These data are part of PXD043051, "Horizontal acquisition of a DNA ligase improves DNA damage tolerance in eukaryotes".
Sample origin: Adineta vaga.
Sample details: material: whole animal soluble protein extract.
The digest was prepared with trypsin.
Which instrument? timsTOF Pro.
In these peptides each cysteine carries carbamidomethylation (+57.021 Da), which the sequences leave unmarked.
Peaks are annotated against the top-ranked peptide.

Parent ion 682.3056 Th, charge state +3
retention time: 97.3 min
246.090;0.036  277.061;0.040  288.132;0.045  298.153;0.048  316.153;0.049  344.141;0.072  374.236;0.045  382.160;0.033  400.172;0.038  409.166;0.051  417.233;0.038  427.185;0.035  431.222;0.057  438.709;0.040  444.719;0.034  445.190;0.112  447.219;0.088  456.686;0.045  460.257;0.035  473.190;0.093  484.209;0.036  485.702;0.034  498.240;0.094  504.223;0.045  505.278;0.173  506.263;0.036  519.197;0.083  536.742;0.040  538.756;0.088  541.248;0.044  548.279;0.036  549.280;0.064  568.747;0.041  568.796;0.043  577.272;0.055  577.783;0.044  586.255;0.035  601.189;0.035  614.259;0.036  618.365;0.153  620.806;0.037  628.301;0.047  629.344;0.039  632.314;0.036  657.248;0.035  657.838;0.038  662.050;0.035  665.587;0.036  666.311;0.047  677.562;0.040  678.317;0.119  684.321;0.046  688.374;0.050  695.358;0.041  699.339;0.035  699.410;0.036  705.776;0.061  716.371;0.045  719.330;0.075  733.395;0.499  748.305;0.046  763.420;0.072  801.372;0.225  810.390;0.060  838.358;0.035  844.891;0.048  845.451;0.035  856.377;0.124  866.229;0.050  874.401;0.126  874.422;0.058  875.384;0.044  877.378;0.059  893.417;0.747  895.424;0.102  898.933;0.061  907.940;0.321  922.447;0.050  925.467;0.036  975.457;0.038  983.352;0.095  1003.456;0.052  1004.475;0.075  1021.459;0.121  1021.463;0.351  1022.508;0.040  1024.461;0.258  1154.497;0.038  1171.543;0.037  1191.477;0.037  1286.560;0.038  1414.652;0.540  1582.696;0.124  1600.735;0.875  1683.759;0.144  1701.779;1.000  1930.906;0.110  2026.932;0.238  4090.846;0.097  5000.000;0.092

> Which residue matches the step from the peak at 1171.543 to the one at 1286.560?
The residue mass of aspartate (D) is 115.027, which matches the gap of 115.017.

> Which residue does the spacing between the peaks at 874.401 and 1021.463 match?
The difference is 147.062, which corresponds to phenylalanine (F), residue mass 147.068.

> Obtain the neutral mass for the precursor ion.
A neutral mass of 2043.895 Da follows from (m/z − 1.00728) × 3.

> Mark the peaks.
246.090,int MN
288.132,int TW
316.153,a3
344.141,b3
374.236,y3
427.185,b4-H2O
438.709,y7-NH3^2
445.190,b4
447.219,y7^2
504.223,y8-NH3^2
505.278,y4
577.272,y9-H2O^2
618.365,y5
705.776,b11-NH3^2
716.371,y6-NH3
733.395,y6
856.377,b7-H2O
874.401,b7
893.417,y7
898.933,y14-H2O^2
907.940,y14^2
1003.456,b8-H2O
1021.463,b8
1024.461,y8
1154.497,y9-NH3
1171.543,y9
1286.560,y10
1414.652,y11
1582.696,y12-H2O
1600.735,y12
1683.759,y13-H2O
1701.779,y13

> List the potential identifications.
#1 DDLTWKDFMCDLMNLK	90%

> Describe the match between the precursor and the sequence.
By calculation the m/z is 682.3107, which means an error of -7.5 ppm.

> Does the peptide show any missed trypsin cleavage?
1, after K6.

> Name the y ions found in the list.
y3, y4, y5, y6, y7, y8, y9, y10, y11, y12, y13 and y14.

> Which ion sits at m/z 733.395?
That peak, m/z 733.395, is y6: the last 6 residues (DLMNLK), charge 1+.